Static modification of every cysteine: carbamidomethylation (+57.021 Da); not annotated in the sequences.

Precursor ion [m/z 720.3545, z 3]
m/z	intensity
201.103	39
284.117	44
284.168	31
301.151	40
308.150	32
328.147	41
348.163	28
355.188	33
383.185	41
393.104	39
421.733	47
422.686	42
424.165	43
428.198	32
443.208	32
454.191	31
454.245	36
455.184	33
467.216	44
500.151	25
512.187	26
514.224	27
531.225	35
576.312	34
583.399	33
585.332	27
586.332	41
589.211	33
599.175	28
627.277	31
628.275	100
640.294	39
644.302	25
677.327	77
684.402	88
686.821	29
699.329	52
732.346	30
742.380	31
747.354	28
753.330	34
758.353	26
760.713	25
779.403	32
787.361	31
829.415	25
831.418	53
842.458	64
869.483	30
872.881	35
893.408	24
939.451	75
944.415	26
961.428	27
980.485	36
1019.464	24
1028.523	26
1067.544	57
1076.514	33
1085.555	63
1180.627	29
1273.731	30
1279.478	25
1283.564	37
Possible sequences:
1. MPDAVNFWLGDASAVTSLHK (90%)
PTMs: none; Calculated monoisotopic mass: 2158.0517 Da; Error: -4.7 ppm; Share of listed intensity explained: 27%; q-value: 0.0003
Matched peaks: y2 +HK at 284.168, y5 +TSL at 585.332, y6 +V at 684.402, y8 +SA at 842.458, y8++ at 421.733, y10 +DA at 1028.523, y11 +G at 1085.555, b5 at 514.224, b6 +N at 628.275, b8 +FW at 961.428, y11-H2O at 1067.544, y12-H2O at 1180.627, b8-NH3 at 944.415, a2 at 201.103

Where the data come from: The material is from Mus musculus. The sample: material: sperm from caudal epididymis; time: 8 weeks old; multiplexed genotypes: Tmem232 knockout and wild type. Proteins were subjected to digestion with trypsin. Mass spectrometer: timsTOF Pro. The software merged each recognised isotope cluster into one peak at charge 1.